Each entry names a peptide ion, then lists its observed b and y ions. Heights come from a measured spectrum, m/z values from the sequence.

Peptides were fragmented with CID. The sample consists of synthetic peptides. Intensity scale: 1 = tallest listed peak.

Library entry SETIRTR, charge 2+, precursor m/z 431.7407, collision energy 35
175.119 <0.220> <y1>
217.082 <0.200> <b2>
273.180 <0.060> <y4 2+>
276.167 <0.140> <y2>
318.130 <0.080> <b3>
323.703 <1.000> <y5 2+>
388.225 <0.060> <y6 2+>
545.352 <0.060> <y4>
587.315 <0.090> <b5>
646.399 <0.080> <y5>
688.362 <0.100> <b6>

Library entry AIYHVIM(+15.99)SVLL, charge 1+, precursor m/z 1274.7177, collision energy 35
485.251 <0.070> <b4>
584.319 <0.200> <b5>
697.403 <0.210> <b6>
844.439 <0.240> <b7>
927.533 <0.050> <y8>
931.471 <0.140> <b8>
1030.539 <0.580> <b9>
1090.597 <0.040> <y9>
1143.623 <1.000> <b10>

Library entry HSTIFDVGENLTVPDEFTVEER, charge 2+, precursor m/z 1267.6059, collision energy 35
586.298 <0.010> <b5>
633.320 <0.020> <y5>
701.325 <0.070> <b6>
780.389 <0.040> <y6>
800.394 <0.050> <b7>
909.431 <0.130> <y7>
986.458 <0.040> <b9>
1100.501 <0.040> <b10>
1121.511 <1.000> <y9>
1213.585 <0.100> <b11>
1220.579 <0.130> <y10>
1314.632 <0.060> <b12>
1321.627 <0.120> <y11>
1413.701 <0.470> <b13>
1434.711 <0.040> <y12>
1548.754 <0.050> <y13>
1625.781 <0.040> <b15>
1677.797 <0.020> <y14>
1734.818 <0.140> <y15>
1754.823 <0.020> <b16>
1833.886 <0.110> <y16>
1901.892 <0.020> <b17>
1948.913 <0.030> <y17>

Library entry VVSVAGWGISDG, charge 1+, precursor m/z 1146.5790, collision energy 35
448.204 <0.020> <y5>
456.282 <0.020> <b5>
513.303 <0.051> <b6>
634.283 <0.204> <y6>
691.305 <0.428> <y7>
699.382 <0.235> <b7>
756.404 <0.153> <b8>
762.342 <0.377> <y8>
861.410 <0.173> <y9>
869.488 <0.571> <b9>
948.442 <0.398> <y10>
956.520 <0.245> <b10>
1071.547 <1.000> <b11>

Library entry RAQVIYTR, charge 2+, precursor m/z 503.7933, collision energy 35
175.119 <0.571> <y1>
228.146 <0.048> <b2>
276.167 <0.048> <y2>
356.204 <0.095> <b3>
416.737 <0.048> <b7 2+>
425.743 <0.143> <y7 2+>
439.230 <0.190> <y3>
455.272 <0.333> <b4>
552.314 <0.286> <y4>
568.357 <1.000> <b5>
651.382 <0.238> <y5>
731.420 <0.667> <b6>
779.441 <0.381> <y6>
832.468 <0.524> <b7>
850.478 <0.667> <y7>